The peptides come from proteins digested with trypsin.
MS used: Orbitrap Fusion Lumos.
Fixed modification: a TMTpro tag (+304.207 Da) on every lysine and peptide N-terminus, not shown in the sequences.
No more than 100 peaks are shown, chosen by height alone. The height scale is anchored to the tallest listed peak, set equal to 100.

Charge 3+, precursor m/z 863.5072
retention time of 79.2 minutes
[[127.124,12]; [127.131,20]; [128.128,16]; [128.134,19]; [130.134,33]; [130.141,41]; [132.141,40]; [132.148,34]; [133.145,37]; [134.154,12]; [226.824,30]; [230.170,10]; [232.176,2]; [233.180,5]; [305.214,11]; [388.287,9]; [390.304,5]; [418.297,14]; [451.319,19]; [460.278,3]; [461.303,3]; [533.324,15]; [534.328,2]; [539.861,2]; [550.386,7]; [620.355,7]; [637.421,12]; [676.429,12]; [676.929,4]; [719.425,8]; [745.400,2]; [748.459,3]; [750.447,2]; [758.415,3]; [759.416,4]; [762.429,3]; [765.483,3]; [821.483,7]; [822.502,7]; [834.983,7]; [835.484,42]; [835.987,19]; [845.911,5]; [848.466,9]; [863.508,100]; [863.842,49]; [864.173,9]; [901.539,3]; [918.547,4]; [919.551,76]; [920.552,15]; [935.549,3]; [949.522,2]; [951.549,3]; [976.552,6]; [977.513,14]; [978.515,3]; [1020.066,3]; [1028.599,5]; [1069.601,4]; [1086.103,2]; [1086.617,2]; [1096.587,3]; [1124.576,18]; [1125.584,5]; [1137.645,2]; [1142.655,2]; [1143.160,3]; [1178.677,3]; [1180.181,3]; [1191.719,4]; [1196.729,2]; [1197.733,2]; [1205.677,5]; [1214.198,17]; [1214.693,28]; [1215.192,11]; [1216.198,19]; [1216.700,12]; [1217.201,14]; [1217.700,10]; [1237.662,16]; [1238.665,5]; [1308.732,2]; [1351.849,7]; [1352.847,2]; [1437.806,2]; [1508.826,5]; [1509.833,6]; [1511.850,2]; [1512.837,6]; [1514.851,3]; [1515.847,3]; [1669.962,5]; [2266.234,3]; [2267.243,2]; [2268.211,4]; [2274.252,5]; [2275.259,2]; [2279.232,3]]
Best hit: IN[Deamidated]SVEEFIKPGQSVK
Confidence in the match: secure
Competing matches: -
Share of listed intensity explained: 73% | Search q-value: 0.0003 | Protein match: Small ribosomal subunit protein bS1 (rpsA, Q6MP05) | Position in protein: 521-535 | Organism: Bdellovibrio bacteriovorus | Neutral mass: 2587.500 Da | Residues whose order the peaks leave open: none
Fragment ions: 451.319 is y1 | 550.386 is y2 | 637.421 is y3 | 765.483 is y4 | 822.502 is y5 | 919.551 is y6 | 460.278 is y6(2+) | 1351.849 is y7 | 676.429 is y7(2+) | 935.549 is y11(2+) | 1028.599 is y13(2+) | 1086.103 is y14(2+) | 418.297 is b1 | 533.324 is b2 | 620.355 is b3 | 719.425 is b4 | 848.466 is b5 | 977.513 is b6 | 1124.576 is b7 | 1237.662 is b8 | 1669.962 is b9 | 835.484 is b9(2+) | 976.552 is b12(2+) | 1020.066 is b13(2+) | 1069.601 is b14(2+) | 901.539 is y6-H2O | 390.304 is a1 | 1096.587 is a7 | 863.508 is parent(3+) | 305.214 is whole tag | 127.124 is tag reporter | 127.131 is tag reporter | 128.128 is tag reporter | 128.134 is tag reporter | 130.134 is tag reporter | 130.141 is tag reporter | 132.141 is tag reporter | 132.148 is tag reporter | 133.145 is tag reporter | 134.154 is tag reporter | 534.328 is b2 13C | 676.929 is y7(2+) 13C | 835.987 is b9(2+) 13C | 863.842 is parent(3+) 13C | 864.173 is parent(3+) 13C2 | 920.552 is y6 13C | 978.515 is b6 13C | 1125.584 is b7 13C | 1238.665 is b8 13C | 1352.847 is y7 13C